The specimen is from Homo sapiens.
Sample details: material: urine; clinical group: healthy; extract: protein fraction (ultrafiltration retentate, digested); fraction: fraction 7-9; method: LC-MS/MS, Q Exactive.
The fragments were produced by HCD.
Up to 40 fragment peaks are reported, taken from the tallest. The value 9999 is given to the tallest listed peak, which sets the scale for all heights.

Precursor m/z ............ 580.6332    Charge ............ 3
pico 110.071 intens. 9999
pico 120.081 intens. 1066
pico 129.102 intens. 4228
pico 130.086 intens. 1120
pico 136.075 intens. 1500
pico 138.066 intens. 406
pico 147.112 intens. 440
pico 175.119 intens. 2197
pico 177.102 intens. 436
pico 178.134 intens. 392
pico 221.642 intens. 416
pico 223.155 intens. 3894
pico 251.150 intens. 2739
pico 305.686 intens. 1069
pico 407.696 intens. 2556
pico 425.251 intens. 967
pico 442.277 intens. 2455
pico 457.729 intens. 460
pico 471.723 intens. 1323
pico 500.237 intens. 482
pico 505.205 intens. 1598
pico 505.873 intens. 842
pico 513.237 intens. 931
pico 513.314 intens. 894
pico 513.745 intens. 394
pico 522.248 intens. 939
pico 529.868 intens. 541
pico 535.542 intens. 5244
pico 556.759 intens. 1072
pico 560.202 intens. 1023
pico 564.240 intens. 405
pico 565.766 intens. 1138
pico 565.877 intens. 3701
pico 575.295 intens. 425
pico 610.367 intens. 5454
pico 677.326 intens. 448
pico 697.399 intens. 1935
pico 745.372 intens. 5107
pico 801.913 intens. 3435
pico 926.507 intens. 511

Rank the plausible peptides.
#1 HLYREDQTSPAPGLR (prob. 0.99)

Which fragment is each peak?
imm H at 110.071, imm Y at 136.075, y1+ at 175.119, y4++ at 221.642, a2+ at 223.155, b2+ at 251.150, y6++ at 305.686, b6++ at 407.696, y4-NH3+ at 425.251, y4+ at 442.277, b7++ at 471.723, y5+ at 513.314, b8++ at 522.248, b9-H2O++ at 556.759, internal YRED at 564.240, b9++ at 565.766, y6+ at 610.367, y7+ at 697.399, y13++ at 745.372, y14++ at 801.913, y9+ at 926.507